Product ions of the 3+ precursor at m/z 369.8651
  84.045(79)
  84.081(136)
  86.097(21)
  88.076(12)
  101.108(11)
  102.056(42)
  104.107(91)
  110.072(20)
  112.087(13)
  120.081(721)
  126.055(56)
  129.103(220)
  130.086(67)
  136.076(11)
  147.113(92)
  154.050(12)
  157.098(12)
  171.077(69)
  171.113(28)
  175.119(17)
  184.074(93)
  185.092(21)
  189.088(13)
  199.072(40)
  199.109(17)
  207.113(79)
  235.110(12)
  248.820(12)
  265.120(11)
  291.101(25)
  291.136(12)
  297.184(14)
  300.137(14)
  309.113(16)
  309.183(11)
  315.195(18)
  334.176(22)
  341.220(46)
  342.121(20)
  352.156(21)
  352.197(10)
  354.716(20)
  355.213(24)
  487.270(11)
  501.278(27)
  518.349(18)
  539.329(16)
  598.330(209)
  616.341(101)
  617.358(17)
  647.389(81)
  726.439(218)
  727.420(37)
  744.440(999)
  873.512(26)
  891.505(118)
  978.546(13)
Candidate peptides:
1) ESFPERSKK | 99%
Formula: C48H78N14O16
Monoisotopic mass: 1106.5720 Da
Bonds covered: 6 of 8
Observed mass: 1106.573 Da
Ion assignments:
84.045 → imm. E-H2O
84.081 → imm. K-NH3
101.108 → imm. K
102.056 → a1
112.087 → imm. R-NH3
120.081 → imm. F
129.103 → y1-H2O
130.086 → y1-NH3
147.113 → y1
189.088 → a2
199.072 → b2-H2O
207.113 → internal SF-CO
235.110 → internal SF
248.820 → y6^3
315.195 → y5-H2O^2
501.278 → internal ERSK
518.349 → y4
598.330 → internal PERSK
647.389 → y5
726.439 → y6-H2O
727.420 → y6-NH3
744.440 → y6
873.512 → y7-H2O
891.505 → y7
978.546 → y8

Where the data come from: Species sampled: Homo sapiens. The workflow contained no protease digestion step. The mass spectrometer was orbitrap.